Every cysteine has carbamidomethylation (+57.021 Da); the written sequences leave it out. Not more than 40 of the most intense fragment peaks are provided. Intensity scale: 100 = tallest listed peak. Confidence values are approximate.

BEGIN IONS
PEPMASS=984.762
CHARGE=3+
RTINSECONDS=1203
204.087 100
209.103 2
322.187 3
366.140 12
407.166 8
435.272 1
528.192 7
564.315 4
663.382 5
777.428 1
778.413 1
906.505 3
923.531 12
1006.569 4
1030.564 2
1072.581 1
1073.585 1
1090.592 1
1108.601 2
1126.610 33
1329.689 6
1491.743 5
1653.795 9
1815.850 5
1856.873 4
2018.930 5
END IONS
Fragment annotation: 209.103: b2 +AH | 322.187: b3 +I | 435.272: b4 +I | 564.315: b5 +E | 663.382: b6 +V | 777.428: b7 +N | 204.087: HexNAc | 366.140: HexHexNAc | 528.192: Hex2HexNAc | 923.531: Y0 | 1126.610: Y1 | 1329.689: Y2 | 1491.743: Y3 | 1653.795: Y4 | 1815.850: Y5
Interpretation: AHIIEVN[+2028.7404]K
Certainty: high, 90%
Modified residues: an N-glycan of composition HexNAc6Hex5 on N7; Calculated monoisotopic mass: 2951.2640 Da; Explained intensity: 87%; Source protein: Uncharacterized protein (A0A671UBK6); Residues: 875-882; Neutral mass: 2951.264 Da

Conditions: The sample originates from Sparus aurata. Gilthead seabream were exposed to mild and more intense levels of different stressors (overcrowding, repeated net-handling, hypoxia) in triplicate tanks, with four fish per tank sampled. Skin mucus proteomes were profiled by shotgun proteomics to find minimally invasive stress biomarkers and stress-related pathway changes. Sample conditions: material: skin mucus; treatment: hypoxia. Enzyme: trypsin. Instrument for these spectra: Q Exactive.